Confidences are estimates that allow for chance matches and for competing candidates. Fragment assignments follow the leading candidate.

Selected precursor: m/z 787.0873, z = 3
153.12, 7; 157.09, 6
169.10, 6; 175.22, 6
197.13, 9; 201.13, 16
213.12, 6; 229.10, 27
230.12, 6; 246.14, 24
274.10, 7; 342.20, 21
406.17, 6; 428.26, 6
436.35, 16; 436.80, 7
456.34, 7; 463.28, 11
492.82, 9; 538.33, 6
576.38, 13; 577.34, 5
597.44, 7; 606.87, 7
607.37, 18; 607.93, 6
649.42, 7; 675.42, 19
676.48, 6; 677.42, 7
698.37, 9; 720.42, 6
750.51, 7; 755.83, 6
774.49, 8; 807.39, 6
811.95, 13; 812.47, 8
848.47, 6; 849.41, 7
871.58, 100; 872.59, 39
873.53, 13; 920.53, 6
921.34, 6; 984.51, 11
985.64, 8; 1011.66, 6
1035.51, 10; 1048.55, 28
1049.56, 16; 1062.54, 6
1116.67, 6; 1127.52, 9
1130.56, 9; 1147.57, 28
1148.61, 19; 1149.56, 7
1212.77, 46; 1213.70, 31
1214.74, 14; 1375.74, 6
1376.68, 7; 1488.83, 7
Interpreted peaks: y3 406.17 | y4 463.28 | y5 576.38 | y6 675.42 | y7 774.49 | y8 871.58 | y8²⁺ 436.35 | y9 984.51 | y9²⁺ 492.82 | y11 1212.77 | y11²⁺ 606.87 | b5 649.42 | b6 720.42 | b7 848.47 | b9 1048.55 | b10 1147.57 | b12 1375.74 | b13 1488.83 | b10-NH3 1130.56 | y5 13C 577.34 | y6 13C 676.48 | y8 13C 872.59 | y9 13C 985.64 | b9 13C 1049.56 | b10 13C 1148.61 | y11 13C 1213.70 | b12 13C 1376.68
Likeliest peptide: IKDEYAQAEVPMLPVVIGMQK
Confidence in the match: firm, 98%
Mods: none; Calculated mass: 2358.2327 Da; Intensity explained: 58%; Source protein: Protoheme IX farnesyltransferase (ctaB, A9A5W6); Precursor neutral mass: 2358.240 Da; Order taken from the database: I1-Y5, A8-E9, P11-M12, M19-K21

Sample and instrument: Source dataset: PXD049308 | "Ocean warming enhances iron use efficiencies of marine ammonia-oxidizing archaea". Sample organism: Nitrosopumilus maritimus SCM1. The sample: strain: SCM1; material: whole cells; medium: trace metal clean medium with 1 mM ammonia. The digestion used trypsin. Analysis was carried out on Orbitrap Fusion. Fragment masses are of low resolution, good to about 0.5 m/z.